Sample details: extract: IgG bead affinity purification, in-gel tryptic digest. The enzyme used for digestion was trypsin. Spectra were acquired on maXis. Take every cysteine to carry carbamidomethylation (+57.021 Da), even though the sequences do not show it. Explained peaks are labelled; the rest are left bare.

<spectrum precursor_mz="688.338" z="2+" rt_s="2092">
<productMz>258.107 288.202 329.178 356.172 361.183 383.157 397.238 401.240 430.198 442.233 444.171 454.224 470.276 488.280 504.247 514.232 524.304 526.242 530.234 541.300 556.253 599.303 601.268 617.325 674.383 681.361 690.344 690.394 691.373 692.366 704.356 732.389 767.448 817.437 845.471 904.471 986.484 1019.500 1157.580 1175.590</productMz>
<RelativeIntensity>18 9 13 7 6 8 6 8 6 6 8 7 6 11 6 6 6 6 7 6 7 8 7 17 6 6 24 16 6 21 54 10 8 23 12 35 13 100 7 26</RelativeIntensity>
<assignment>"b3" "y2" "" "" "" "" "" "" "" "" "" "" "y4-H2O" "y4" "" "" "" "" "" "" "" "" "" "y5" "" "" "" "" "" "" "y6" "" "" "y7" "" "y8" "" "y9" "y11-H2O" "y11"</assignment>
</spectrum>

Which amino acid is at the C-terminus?
Arginine [R].

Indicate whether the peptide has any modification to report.
None.

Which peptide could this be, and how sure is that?
AEGVDSLSEAELR (prob. 0.99)

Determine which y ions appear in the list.
y2, y4, y5, y6, y7, y8, y9 and y11.

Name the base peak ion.
Assignment for m/z 1019.500: y9, i.e. the last 9 residues (DSLSEAELR), charge 1+.

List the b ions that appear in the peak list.
b3.